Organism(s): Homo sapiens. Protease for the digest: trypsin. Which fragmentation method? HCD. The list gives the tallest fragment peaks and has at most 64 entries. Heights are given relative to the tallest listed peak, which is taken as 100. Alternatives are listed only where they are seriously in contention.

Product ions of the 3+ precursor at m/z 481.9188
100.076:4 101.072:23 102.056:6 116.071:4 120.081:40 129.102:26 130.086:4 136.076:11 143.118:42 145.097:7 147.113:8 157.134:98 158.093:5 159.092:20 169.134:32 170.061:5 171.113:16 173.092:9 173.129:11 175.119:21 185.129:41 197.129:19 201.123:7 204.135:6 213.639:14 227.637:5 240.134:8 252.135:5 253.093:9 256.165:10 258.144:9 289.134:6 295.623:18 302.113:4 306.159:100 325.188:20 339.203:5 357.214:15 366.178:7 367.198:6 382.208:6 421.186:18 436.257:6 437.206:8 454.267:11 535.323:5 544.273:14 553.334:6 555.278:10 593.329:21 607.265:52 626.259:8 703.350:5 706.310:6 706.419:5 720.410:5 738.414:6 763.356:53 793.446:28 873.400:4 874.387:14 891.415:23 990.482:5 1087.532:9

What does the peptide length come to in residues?
13 residues in total.

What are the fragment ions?
175.119 -> y1 +R | 306.159 -> y2 +M | 421.186 -> y3 +D | 607.265 -> y4 +W | 763.356 -> y6 +GV | 891.415 -> y7 +Q | 990.482 -> y8 +V | 1087.532 -> y9 +P | 544.273 -> y9++ | 185.129 -> b2 +AI | 256.165 -> b3 +A | 357.214 -> b4 +T | 454.267 -> b5 +P | 553.334 -> b6 +V | 738.414 -> b8 +QG | 158.093 -> y1-NH3 | 289.134 -> y2-NH3 | 295.623 -> y4-NH3++ | 873.400 -> y7-H2O | 874.387 -> y7-NH3 | 437.206 -> y7-H2O++ | 339.203 -> b4-H2O | 436.257 -> b5-H2O | 535.323 -> b6-H2O | 720.410 -> b8-H2O | 157.134 -> a2 | 145.097 -> internal-AT-CO | 169.134 -> internal-PV-CO | 173.092 -> internal-AT | 197.129 -> internal-PV | 302.113 -> internal-WD | 325.188 -> internal-PVQ | 382.208 -> internal-PVQG | 101.072 -> immonium Q | 159.092 -> immonium W

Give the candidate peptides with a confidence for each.
AIATPVQGVWDMR
ID confidence: 0.99